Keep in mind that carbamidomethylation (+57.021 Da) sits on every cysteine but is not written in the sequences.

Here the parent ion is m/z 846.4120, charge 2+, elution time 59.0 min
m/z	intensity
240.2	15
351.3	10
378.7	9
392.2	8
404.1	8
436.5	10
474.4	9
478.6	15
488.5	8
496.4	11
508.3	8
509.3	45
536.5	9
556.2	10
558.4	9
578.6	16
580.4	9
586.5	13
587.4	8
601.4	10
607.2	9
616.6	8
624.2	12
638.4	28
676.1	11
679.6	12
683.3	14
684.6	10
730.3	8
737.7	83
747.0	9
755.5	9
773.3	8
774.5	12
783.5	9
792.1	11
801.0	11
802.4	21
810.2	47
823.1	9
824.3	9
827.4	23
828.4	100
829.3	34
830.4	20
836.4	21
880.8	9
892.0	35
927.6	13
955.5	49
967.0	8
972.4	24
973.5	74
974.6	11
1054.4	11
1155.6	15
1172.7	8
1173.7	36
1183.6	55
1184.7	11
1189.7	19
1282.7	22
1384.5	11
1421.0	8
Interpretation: GCWDSIHVVEVQEK[+6.0201] (firm)
Calculated monoisotopic mass: 1690.8080 Da | Precursor error: +0.8 ppm | Cleavages seen: 8 of 13 | Organism: Mus musculus | Measured neutral mass: 1690.809 Da | Residues the ladder does not order: G1-W3, S5-I6, Q12-K14
What each peak is: 392.2 y3-H2O, 404.1 b3, 509.3 y4, 638.4 y5, 737.7 y6 or y12^2, 836.4 y7, 955.5 b8, 973.5 y8, 974.6 y8 13C, 1054.4 b9, 1155.6 y10-H2O or a10, 1173.7 y10, 1183.6 b10, 1184.7 b10 13C, 1282.7 b11

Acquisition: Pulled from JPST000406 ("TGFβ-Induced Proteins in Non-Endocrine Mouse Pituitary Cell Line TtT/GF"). The biological material was derived from Mus musculus. Conditions of this sample: strain: TtT/GF; material: cultured cells; silac mix: vehicle (light) and TGFβ (heavy); fraction: fraction 5. Enzyme: trypsin. The instrument was LTQ Orbitrap. Fragment tolerance: 0.5 m/z.